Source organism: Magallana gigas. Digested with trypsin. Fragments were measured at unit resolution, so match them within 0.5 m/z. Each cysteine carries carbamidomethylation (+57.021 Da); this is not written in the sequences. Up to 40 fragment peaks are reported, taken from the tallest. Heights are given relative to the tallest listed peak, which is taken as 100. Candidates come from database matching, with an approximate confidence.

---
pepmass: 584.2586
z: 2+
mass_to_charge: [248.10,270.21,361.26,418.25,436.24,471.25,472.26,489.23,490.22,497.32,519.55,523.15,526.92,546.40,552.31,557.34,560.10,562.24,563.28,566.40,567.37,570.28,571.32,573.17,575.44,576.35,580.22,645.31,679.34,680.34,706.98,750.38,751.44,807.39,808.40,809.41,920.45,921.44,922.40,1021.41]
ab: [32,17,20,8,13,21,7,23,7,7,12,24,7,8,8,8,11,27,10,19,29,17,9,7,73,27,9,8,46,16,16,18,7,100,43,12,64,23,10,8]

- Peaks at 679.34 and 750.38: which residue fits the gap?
  Gap: 71.04 | Match: alanine (A) | Residue mass: 71.04

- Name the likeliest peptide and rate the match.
  SCIGAVGSCEK 99%

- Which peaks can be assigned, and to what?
  - 436.24: y3
- 523.15: y4
- 580.22: y5
- 679.34: y6
- 750.38: y7
- 807.39: y8
- 920.45: y9
- 248.10: b2
- 361.26: b3
- 489.23: b5
- 645.31: b7
- 1021.41: b10
- 562.24: y5-H2O
- 471.25: b5-H2O
- 570.28: b6-H2O
- 575.44: p-H2O++
- 490.22: b5 M+1
- 571.32: b6-H2O M+1
- 680.34: y6 M+1
- 751.44: y7 M+1
- 808.40: y8 M+1
- 921.44: y9 M+1

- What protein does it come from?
  Acetyl-coenzyme A transporter 1 (A0A8W8KEW6), residues 480 to 490 (other genes whose proteins hold it: 2).

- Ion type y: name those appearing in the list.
  y3, y4, y5, y6, y7, y8 and y9.